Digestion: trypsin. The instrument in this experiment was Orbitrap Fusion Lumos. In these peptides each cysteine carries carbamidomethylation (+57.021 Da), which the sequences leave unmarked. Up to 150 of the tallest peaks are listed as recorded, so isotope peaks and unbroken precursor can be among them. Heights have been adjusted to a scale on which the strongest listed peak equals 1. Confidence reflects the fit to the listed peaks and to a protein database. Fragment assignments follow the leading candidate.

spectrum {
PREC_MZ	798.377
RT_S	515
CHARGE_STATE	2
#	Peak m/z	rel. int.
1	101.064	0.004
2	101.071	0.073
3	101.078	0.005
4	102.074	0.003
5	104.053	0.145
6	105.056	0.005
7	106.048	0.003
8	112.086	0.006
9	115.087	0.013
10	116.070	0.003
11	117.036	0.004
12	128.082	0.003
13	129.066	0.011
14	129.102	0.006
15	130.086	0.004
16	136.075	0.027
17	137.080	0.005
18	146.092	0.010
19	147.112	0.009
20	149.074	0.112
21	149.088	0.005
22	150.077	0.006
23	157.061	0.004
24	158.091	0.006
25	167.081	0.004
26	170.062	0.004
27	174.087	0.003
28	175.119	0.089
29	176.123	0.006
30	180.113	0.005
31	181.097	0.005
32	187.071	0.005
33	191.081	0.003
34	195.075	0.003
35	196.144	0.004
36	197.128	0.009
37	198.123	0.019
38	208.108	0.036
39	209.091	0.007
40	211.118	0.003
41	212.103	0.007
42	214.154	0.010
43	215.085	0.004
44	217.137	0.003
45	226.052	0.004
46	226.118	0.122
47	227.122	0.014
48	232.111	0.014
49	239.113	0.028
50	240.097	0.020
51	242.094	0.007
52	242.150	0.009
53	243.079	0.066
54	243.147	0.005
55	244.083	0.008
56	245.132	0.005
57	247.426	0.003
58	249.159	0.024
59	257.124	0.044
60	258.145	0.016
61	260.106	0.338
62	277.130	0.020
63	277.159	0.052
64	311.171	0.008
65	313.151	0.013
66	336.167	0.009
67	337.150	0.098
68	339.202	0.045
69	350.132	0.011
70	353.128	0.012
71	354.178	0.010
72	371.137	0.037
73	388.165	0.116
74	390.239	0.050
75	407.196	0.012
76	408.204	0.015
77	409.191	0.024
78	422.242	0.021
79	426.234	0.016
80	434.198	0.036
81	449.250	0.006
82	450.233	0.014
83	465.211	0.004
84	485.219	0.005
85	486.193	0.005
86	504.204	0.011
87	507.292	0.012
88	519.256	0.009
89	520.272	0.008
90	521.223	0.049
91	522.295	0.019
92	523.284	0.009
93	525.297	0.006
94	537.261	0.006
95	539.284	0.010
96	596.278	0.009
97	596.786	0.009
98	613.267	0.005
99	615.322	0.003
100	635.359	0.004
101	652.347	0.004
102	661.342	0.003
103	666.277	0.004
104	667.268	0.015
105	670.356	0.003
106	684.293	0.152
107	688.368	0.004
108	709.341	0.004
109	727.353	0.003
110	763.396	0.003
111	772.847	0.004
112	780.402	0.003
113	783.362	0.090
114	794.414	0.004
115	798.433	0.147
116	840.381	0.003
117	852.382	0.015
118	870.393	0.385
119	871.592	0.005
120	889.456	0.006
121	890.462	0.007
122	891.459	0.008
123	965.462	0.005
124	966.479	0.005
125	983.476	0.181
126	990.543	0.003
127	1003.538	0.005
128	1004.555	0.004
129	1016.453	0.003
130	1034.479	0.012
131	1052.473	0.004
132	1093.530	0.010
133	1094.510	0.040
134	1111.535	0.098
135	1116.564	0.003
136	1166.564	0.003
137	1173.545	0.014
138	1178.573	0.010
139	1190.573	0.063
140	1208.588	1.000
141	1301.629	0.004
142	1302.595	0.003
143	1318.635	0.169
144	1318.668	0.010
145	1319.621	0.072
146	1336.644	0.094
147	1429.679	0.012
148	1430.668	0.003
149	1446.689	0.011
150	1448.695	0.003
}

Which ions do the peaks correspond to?
1208.59	y11
870.39	y8
260.11	b2
983.48	y9
1318.64	y12-H2O
684.29	y6
104.05	immonium M
226.12	internal-QP
388.17	b3
1111.54	y10
1336.64	y12
783.36	y7
175.12	y1
101.07	immonium Q
1319.62	y12-NH3
243.08	b2-NH3
1190.57	y11-H2O
339.20	internal-PQI
257.12	internal-QQ
1094.51	y10-NH3
371.14	b3-NH3
434.20	y4
136.08	immonium Y
198.12	internal-QP-CO
426.23	internal-PQIS
852.38	y8-H2O
667.27	y6-NH3
232.11	a2
227.12	internal-QP isotope
1446.69	y13-H2O
504.20	y5-NH3
214.15	internal-QI-CO
1093.53	y10-H2O
354.18	internal-QQP
242.15	internal-QI
596.28	y11-NH3^2
244.08	b2-NH3 isotope
242.09	b2-H2O
176.12	y1 isotope
158.09	y1-NH3
112.09	immonium R-NH3
137.08	immonium Y isotope
105.06	immonium M isotope
485.22	b4
965.46	y9-H2O
688.37	internal-PQISVY
666.28	y6-H2O
102.07	immonium Q isotope

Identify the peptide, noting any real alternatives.
MQQPQISVYSGSDR
Reliability: 99%
Lower-ranked matches: none